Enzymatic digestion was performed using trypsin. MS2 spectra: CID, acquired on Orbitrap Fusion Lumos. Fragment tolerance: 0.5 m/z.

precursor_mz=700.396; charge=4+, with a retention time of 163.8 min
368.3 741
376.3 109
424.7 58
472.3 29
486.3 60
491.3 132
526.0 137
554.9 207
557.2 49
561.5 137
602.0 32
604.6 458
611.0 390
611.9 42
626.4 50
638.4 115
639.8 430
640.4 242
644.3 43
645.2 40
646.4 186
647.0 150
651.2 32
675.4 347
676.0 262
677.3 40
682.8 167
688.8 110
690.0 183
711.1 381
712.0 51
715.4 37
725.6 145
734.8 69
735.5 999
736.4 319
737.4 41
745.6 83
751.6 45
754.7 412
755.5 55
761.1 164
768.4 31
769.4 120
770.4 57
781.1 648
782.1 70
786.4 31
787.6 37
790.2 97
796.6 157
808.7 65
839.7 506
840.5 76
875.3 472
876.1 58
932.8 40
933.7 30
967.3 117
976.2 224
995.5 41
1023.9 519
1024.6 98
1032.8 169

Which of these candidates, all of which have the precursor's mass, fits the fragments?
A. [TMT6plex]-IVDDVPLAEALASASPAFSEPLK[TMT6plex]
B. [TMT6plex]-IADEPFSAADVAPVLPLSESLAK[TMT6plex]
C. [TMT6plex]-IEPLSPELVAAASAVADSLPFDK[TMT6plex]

The answer is [TMT6plex]-IEPLSPELVAAASAVADSLPFDK[TMT6plex], option C. b and y ions that find a matching peak: 4 for A, 4 for B and 19 for C.

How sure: very strong
Annotation: 376.3 y1, 491.3 y2, 638.4 y3, 735.5 y4, 368.3 y4++, 526.0 y7++, 561.5 y8++, 611.0 y9++, 646.4 y10++, 690.0 y11++, 725.6 y12++, 761.1 y13++, 796.6 y14++, 472.3 b2, 769.4 b5, 995.5 b7, 554.9 b8++, 675.4 b11++, 711.1 b12++, 754.7 b13++, 790.2 b14++, 839.7 b15++, 875.3 b16++, 976.2 b18++, 1032.8 b19++, 745.6 b13-H2O++, 781.1 b14-H2O++, 1023.9 b19-H2O++, 967.3 y17++ or b18-H2O++, 736.4 y4 isotope, 770.4 b5 isotope